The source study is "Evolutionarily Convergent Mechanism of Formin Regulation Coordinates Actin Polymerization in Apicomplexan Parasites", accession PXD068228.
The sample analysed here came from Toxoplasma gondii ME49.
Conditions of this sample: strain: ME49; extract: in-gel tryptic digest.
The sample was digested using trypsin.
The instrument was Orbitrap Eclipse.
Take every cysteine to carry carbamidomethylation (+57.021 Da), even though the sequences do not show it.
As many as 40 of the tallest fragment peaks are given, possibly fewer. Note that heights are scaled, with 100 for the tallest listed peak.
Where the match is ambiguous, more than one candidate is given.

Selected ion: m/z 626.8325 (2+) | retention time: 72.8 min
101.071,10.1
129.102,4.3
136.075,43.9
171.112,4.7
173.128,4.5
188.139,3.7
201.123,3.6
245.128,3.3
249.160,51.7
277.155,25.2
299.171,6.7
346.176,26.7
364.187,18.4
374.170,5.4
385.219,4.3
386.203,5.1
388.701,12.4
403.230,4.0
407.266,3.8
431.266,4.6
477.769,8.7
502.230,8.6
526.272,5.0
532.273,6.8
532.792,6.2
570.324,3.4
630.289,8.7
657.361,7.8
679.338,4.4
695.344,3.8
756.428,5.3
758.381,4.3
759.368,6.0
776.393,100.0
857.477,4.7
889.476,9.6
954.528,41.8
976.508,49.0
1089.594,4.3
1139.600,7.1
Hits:
- YLSLPFEQQK	99%
Chemical formula: C59H89N13O17 | Error: +0.4 ppm | Intensity explained: 78% | Source protein: ER membrane protein complex subunit 1 (TGME49_205740, S8F8Q7) | Location: 460-469 | Protein's organism: Toxoplasma gondii | Measured neutral mass: 1251.650 Da
Fragment annotation: 101.071: Q immonium, 129.102: y_1-H2O, 136.075: Y immonium, 173.128: int. LS-CO, 201.123: int. LS, 245.128: int. PF, 249.160: a_2, 277.155: b_2, 346.176: b_3-H2O, 364.187: b_3, 374.170: int. PFE, 385.219: y_3-H2O, 386.203: y_3-NH3, 388.701: y_6++, 403.230: y_3, 502.230: int. PFEQ, 532.273: y_4, 630.289: int. PFEQQ, 679.338: y_5, 758.381: y_6-H2O, 759.368: y_6-NH3, 776.393: y_6, 889.476: y_7, 976.508: y_8, 1089.594: y_9